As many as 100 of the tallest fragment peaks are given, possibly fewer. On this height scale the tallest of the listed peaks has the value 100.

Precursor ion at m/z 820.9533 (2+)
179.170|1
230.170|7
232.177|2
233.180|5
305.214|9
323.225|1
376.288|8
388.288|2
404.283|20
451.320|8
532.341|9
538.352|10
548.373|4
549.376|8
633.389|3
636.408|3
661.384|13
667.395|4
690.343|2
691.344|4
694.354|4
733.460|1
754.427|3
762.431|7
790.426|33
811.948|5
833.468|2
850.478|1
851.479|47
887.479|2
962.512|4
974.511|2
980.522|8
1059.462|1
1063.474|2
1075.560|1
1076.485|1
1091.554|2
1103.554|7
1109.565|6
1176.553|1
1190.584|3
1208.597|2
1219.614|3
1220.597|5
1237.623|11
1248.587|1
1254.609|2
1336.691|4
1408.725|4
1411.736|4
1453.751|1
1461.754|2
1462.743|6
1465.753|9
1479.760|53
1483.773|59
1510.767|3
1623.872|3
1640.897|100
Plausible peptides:
1) [+304.2071]-VQEEPSESK[+304.2071] 99%
Mods: a TMTpro tag on the N-terminus and a TMTpro tag on K9
Mass error: +0.4 ppm
Backbone bonds with an ion: 8 of 8
Protein: Ankyrin repeat and sterile alpha motif domain containing 1A (Anks1a, A0A8I6AJG9)
Residues: 896-904
Measured neutral mass: 1639.892 Da
Assigned peaks: 305.214 is tag ion, 376.288 is a1, 404.283 is b1, 451.320 is y1, 532.341 is b2, 538.352 is y2, 633.389 is a3, 661.384 is b3, 667.395 is y3, 754.427 is y4, 762.431 is a4, 790.426 is b4, 811.948 is precursor-18^2, 833.468 is y5-18, 851.479 is y5, 887.479 is b5, 962.512 is y6-18, 974.511 is b6, 980.522 is y6, 1075.560 is a7, 1091.554 is y7-18, 1103.554 is b7, 1109.565 is y7, 1190.584 is b8, 1219.614 is y8-18, 1220.597 is y8-17, 1237.623 is y8, 1640.897 is precursor

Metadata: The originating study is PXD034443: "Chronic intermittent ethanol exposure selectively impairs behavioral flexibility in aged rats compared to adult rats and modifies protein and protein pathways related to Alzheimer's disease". The biological material was derived from Rattus norvegicus. The proteins underwent trypsin digestion. The spectra were recorded on Q Exactive HF.